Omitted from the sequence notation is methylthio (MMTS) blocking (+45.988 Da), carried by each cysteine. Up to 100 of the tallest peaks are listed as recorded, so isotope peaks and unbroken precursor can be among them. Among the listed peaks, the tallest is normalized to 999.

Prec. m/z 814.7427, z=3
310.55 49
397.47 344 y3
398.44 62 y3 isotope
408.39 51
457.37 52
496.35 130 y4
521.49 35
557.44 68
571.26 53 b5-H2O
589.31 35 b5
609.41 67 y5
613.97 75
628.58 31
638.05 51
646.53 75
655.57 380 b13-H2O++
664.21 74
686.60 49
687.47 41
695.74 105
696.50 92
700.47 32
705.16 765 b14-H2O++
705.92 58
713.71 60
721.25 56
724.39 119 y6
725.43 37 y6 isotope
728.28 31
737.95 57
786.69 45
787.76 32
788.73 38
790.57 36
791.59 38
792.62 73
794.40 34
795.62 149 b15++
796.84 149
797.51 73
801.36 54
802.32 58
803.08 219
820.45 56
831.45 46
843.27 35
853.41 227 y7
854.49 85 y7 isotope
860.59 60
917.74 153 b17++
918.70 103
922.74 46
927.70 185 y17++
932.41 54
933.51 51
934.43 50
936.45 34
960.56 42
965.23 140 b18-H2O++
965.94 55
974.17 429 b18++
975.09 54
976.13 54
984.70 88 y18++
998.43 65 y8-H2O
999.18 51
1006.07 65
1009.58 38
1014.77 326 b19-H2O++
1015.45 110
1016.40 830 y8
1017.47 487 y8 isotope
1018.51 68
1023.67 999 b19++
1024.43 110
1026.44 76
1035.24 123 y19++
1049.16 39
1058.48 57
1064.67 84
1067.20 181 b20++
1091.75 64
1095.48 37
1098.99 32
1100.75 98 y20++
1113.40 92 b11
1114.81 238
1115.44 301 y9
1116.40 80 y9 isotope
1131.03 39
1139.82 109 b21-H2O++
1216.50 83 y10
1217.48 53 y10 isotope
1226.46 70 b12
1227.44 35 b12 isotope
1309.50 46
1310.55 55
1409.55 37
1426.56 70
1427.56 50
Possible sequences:
#1 EIMTNGPVEAALTVYEDLVSYK [99%]
Calculated mass: 2441.2036 Da
Error: +1.1 ppm
Share of listed intensity explained: 64%
Bond coverage: 14 of 21
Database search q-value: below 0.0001
Protein match: Peptidase C1A papain C-terminal domain-containing protein (BEMITA_LOCUS5448, A0A9P0F049)
Protein positions: 250-271
Species: Bemisia tabaci
Neutral mass: 2441.206 Da

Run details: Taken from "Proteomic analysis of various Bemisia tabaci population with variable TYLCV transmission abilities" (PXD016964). Origin (species): Bemisia tabaci. Conditions of this sample: material: whole adult insects; medium: cotton seedlings. Peptides were generated by digestion with trypsin. MS/MS acquired on LTQ Orbitrap Velos. Fragment masses are of low resolution, good to about 0.5 m/z.